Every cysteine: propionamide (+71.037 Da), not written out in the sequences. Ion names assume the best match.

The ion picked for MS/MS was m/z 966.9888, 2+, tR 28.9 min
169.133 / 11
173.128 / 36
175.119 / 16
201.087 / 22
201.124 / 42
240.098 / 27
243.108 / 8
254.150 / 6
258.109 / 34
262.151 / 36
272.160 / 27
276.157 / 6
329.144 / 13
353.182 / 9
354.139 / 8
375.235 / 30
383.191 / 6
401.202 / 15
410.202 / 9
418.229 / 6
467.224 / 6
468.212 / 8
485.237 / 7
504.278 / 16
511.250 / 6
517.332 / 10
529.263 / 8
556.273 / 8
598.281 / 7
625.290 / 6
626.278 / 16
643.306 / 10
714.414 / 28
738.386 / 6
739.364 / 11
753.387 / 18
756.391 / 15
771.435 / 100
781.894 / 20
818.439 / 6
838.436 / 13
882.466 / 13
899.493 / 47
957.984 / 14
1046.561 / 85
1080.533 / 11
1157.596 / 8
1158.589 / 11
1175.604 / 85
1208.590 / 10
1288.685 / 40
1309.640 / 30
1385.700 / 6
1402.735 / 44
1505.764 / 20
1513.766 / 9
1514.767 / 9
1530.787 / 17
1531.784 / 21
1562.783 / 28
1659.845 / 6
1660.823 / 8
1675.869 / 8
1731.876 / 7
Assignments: 276.157 (y2), 517.332 (y4), 818.439 (y6), 1080.533 (y8), 1208.590 (y9), 1309.640 (y10), 1505.764 (y12), 753.387 (y12++), 1562.783 (y13), 781.894 (y13++), 1675.869 (y14), 838.436 (y14++), 258.109 (b2), 240.098 (b2-H2O), 353.182 (b3-H2O), 410.202 (b4-H2O), 957.984 (prec-H2O++), 254.150 (internal-GPV)
Candidate peptides:
  EQLGPVTQDFWDKLEK (almost certain)
PTMs: none | Chemical formula: C88H133N21O28 | Cleavages seen: 9 of 15 | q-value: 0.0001 | Neutral mass: 1931.963 Da
Probable second peptide in the scan: SLAEQNLEFQGPLEISR (2+, m/z 966.00): 175.119 (y1), 201.124 (b2), 262.151 (y2), 272.160 (b3), 375.235 (y3), 401.202 (b4), 504.278 (y4), 529.263 (b5), 643.306 (b6), 714.414 (y6), 756.391 (b7), 771.435 (y7), 899.493 (y8), 1046.561 (y9), 1175.604 (y10), 1288.685 (y11), 1402.735 (y12), 1530.787 (y13)

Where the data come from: Peptides were produced with trypsin as the protease. Spectra were acquired by HCD fragmentation; the instrument was Orbitrap Exploris 240.